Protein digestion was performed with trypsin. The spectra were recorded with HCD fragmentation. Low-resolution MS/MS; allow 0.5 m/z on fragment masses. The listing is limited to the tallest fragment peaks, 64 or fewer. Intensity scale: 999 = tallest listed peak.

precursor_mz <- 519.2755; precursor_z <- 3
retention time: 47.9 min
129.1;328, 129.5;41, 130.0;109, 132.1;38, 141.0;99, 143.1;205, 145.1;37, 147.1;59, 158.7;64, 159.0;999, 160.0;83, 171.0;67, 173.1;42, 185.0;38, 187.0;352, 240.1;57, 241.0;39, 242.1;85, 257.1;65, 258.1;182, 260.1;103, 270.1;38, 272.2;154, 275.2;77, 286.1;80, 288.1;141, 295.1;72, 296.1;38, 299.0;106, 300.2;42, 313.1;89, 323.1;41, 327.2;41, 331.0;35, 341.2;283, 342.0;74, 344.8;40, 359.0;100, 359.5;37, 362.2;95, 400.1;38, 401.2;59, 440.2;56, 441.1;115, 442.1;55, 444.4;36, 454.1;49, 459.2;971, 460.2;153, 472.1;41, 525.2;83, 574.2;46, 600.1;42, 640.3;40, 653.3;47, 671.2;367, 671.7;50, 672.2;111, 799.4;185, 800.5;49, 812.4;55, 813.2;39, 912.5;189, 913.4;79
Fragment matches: 147.1 is y1 +K; 275.2 is y2 +Q; 362.2 is y3 +S; 459.2 is y4 +P; 574.2 is y5 +D; 288.1 is y5 2+; 671.2 is y6 +P; 799.4 is y7 +K; 400.1 is y7 2+; 912.5 is y8 +L; 187.0 is b2 +DA; 286.1 is b3 +V; 129.1 is y1-H2O; 257.1 is y2-H2O; 653.3 is y6-H2O; 440.2 is b5-H2O; 258.1 is a3 or y2-NH3; 441.1 is y4-H2O or b5-NH3; 159.0 is Imm-W; 460.2 is y4 isotope; 800.5 is y7 isotope; 913.4 is y8 isotope
Assignment: DAVATWLKPDPSQK
Confidence: 99%
PTMs: none
Elemental formula: C70H110N18O22
Precursor mass error: +0.3 ppm
Backbone bonds with an ion: 10 of 13
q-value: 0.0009
Observed mass: 1554.805 Da
Order not fixed by the main ion series: D1-A2, A4-W6